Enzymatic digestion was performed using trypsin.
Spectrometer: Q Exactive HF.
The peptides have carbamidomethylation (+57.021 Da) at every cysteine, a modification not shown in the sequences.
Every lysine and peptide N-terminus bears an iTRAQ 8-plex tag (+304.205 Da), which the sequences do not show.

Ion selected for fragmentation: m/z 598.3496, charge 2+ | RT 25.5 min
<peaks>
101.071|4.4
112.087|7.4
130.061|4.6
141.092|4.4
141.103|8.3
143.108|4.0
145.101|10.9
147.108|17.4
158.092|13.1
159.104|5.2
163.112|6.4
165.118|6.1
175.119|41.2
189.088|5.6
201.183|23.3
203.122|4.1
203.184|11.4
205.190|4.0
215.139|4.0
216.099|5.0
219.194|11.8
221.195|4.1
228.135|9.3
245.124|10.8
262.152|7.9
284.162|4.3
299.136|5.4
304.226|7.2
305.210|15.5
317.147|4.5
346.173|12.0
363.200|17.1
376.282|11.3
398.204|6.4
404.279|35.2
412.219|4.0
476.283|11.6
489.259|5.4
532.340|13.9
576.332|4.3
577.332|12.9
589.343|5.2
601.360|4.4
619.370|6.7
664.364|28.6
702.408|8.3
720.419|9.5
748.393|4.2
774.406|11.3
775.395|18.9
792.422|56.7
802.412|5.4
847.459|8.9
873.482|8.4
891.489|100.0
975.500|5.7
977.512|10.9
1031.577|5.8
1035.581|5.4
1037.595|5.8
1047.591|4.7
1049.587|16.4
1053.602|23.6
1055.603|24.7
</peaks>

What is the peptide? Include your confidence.
#1 VQSTITSR	99%

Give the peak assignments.
  792.422 y7
  175.119 y1
  404.279 b1
  664.364 y6
  775.395 y7-NH3
  363.200 y3
  305.210 tag ion
  532.340 b2
  158.092 y1-NH3
  577.332 y5
  346.173 y3-NH3
  476.283 y4
  774.406 y7-H2O
  376.282 a1
  245.124 y2-NH3
  720.419 b4
  702.408 b4-H2O
  262.152 y2
  112.087 imm R-NH3
  619.370 b3
  189.088 ST internal
  299.136 QST-H2O internal
  589.343 p-H2O^2
  216.099 QS internal
  317.147 QST internal
  101.071 imm Q
  601.360 b3-H2O
  215.139 TI internal

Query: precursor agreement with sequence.
Calc. m/z 598.3510, error -2.4 ppm.

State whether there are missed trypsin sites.
None present.